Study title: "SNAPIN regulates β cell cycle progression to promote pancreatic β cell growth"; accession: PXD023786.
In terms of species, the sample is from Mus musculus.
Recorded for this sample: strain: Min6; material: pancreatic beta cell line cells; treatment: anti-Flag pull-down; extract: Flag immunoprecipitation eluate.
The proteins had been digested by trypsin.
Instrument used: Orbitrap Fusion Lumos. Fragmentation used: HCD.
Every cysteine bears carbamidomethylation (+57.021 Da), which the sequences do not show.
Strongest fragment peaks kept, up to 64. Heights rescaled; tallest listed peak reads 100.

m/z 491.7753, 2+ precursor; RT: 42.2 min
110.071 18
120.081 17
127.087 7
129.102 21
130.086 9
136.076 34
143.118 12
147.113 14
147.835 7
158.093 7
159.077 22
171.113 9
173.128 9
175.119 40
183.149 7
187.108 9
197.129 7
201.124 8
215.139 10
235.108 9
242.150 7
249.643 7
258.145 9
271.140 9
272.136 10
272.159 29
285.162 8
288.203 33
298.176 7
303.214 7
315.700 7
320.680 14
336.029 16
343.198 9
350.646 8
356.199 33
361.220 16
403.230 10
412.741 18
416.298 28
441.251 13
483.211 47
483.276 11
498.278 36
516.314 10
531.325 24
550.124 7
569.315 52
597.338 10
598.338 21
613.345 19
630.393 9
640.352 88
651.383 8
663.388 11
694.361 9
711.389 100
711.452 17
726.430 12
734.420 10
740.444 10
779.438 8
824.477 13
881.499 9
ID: TGLAAAHSVR
P(correct): 99%
Close rivals: none
Modified residues: none
Molecular formula: C41H71N15O13
Precursor mass error: +0.5 ppm
Matched intensity: 51%
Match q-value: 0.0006
Protein: Biogenesis of lysosome-related organelles complex 1 subunit 3 (Bloc1s3, Q5U5M8)
Location: 145-154
Neutral mass: 981.536 Da
Cleavage: one end was not made by the enzyme
Stretches of unproven order: S8-V9
Peaks accounted for: immonium H at 110.071; int GL-CO at 143.118; y(1)-NH3 at 158.093; b(2) at 159.077; int GL at 171.113; y(1) at 175.119; int SV at 187.108; int GLA at 242.150; b(3) at 272.159; y(5)(2+) at 285.162; y(6)(2+) at 320.680; b(4) at 343.198; y(7)(2+) at 356.199; y(3) at 361.220; y(8)(2+) at 412.741; y(9)(2+) at 441.251; y(4) at 498.278; y(5) at 569.315; y(6) at 640.352; y(7)-NH3 at 694.361; y(7) at 711.389; y(8) at 824.477; y(9) at 881.499